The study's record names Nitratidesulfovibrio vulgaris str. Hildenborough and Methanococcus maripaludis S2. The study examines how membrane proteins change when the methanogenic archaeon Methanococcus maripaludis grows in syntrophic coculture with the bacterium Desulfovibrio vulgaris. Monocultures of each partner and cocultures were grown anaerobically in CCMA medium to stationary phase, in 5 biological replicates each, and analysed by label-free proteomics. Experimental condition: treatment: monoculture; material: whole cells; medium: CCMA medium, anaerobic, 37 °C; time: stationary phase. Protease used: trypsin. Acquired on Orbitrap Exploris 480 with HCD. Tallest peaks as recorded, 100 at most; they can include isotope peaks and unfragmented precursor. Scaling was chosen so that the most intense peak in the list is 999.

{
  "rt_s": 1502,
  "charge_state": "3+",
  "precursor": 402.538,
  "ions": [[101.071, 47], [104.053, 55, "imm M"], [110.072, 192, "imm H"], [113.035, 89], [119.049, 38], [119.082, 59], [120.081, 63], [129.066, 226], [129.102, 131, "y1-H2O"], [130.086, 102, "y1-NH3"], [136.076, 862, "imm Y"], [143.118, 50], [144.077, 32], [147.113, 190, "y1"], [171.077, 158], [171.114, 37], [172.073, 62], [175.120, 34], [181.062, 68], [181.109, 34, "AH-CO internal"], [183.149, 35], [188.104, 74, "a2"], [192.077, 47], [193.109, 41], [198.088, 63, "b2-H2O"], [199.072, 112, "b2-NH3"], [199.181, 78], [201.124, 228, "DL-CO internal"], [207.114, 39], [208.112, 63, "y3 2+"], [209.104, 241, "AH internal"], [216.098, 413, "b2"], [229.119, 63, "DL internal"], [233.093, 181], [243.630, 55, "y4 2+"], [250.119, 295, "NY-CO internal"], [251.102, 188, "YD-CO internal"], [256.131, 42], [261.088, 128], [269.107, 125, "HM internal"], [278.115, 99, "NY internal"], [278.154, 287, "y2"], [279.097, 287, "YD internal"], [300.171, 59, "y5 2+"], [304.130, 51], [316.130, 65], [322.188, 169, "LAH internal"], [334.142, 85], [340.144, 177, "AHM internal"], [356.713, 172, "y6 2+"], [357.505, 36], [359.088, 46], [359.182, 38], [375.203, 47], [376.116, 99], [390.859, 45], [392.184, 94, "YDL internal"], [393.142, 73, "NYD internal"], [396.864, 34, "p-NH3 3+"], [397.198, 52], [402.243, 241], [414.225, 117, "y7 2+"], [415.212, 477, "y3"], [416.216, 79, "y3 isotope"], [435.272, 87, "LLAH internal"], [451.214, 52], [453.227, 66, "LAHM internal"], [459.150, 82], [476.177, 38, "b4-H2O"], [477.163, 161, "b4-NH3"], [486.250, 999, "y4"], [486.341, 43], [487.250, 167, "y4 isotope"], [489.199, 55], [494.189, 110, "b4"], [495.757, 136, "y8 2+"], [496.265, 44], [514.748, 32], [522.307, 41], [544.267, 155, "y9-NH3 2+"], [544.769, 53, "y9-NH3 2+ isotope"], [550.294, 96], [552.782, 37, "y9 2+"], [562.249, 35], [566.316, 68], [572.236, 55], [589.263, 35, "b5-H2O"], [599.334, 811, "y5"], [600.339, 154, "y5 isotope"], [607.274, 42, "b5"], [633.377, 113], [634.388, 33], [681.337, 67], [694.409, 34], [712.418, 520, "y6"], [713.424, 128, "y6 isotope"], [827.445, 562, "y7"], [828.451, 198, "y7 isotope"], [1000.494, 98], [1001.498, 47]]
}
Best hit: TNYDLLAHMK
Probability correct: 99%
Modifications: none
Molecular formula: C53H84N14O16S
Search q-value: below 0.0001
Species: Methanococcus maripaludis
Precursor neutral mass: 1204.592 Da